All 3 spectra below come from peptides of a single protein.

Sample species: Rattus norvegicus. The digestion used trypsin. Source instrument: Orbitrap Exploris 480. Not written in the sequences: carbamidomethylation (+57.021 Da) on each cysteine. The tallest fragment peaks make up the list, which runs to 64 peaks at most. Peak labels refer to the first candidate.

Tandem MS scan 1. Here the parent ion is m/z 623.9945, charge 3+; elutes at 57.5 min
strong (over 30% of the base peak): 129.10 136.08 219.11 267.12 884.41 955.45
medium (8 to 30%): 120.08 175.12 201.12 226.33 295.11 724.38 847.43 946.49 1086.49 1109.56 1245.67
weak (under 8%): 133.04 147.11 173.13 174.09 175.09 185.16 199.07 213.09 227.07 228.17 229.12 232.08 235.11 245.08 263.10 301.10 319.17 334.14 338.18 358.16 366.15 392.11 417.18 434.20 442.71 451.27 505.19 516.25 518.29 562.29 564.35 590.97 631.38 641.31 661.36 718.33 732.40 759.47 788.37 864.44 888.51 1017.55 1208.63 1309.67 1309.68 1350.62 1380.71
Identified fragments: 136.08 immonium Y | 120.08 immonium F | 1109.56 y10 | 175.12 y1 | 847.43 y8 | 946.49 y9 | 732.40 y7 | 562.29 y5 | 319.17 y3 | 1208.63 y11 | 417.18 y4-NH3 | 434.20 y4 | 228.17 b2 | 1380.71 y13 | 661.36 y6 | 1309.67 y12 | 590.97 y16^3 | 334.14 internal DFA
Top candidate: VKDFATVYVDAVKDSGR
Certainty: secure, 99%
Next best: none close

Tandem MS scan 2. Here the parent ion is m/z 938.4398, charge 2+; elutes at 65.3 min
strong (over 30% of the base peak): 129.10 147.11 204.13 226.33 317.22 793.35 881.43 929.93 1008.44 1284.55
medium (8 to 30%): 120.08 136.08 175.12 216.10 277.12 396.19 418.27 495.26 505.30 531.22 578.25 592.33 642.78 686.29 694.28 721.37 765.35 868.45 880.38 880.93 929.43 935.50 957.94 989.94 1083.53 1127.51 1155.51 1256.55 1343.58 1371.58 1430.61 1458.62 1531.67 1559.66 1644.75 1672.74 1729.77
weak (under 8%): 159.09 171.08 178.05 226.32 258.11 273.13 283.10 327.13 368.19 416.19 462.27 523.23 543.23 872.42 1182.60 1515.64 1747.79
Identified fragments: 204.13 y2 | 129.10 y1-H2O | 793.35 b7 | 317.22 y3 | 1008.44 b9 | 147.11 y1 | 881.43 y16^2 iso1 | 929.93 precursor-NH3^2 | 1284.55 b11 | 592.33 y6 | 880.93 y16^2 | 120.08 immonium F | 1155.51 b10 | 1559.66 b14 | 1644.75 a15 | 418.27 y4 | 1672.74 b15 | 880.38 b8 | 929.43 precursor-H2O^2 | 505.30 y5 | 1083.53 y10 | 721.37 y7 | 868.45 y8 | 1729.77 b16 | 1371.58 b12 | 1127.51 a10 | 531.22 b5 | 1531.67 a14 | 765.35 a7 | 578.25 b10^2 | 642.78 b11^2 | 136.08 immonium Y | 1256.55 a11 | 1458.62 b13 | 694.28 b6 | 686.29 b12^2 | 277.12 internal FE | 216.10 internal SQ | 416.19 b4 | 872.42 y16-NH3^2 | 1182.60 y11
Top candidate: DSGRDYVSQFESSTLGK
Certainty: secure, 99%
Next best: none close

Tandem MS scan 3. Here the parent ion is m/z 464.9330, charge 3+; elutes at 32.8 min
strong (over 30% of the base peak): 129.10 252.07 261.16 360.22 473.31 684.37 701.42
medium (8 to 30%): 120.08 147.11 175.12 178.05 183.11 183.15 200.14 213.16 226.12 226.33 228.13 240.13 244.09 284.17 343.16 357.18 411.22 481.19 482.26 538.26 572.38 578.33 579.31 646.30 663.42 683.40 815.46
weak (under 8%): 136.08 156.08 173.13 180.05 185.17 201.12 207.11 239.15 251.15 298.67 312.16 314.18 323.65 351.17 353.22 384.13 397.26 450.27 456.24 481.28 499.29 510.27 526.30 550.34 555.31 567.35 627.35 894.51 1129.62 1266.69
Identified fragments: 684.37 y6 | 129.10 y1-H2O | 284.17 y2 | 147.11 y1 | 482.26 b4-NH3 | 578.33 b5-H2O | 579.31 b5-NH3 | 120.08 b2-H2O^2 | 240.13 b2-NH3 | 397.26 y3 | 894.51 y8 | 627.35 y5 | 239.15 b2-H2O | 353.22 b3-NH3 | 526.30 y4 | 298.67 b5^2 | 481.28 b4-H2O | 314.18 y5^2 | 499.29 b4 | 555.31 b10^2
Top candidate: QKLEPLGTELHK
Certainty: secure, 99%
Next best: none close
Further peaks fit a co-eluting peptide: LNEVIVNK (2+, m/z 464.78): 228.13 b2 | 261.16 y2 | 357.18 b3 | 360.22 y3 | 456.24 b4 | 473.31 y4 | 572.38 y5 | 701.42 y6 | 815.46 y7

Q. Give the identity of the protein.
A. Apolipoprotein A-I (Apoa1, P04639).

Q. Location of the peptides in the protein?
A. VKDFATVYVDAVKDSGR (34-50), DSGRDYVSQFESSTLGK (47-63), QKLEPLGTELHK (140-151).

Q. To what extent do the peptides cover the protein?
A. In residues: 42 of 259, or 16%.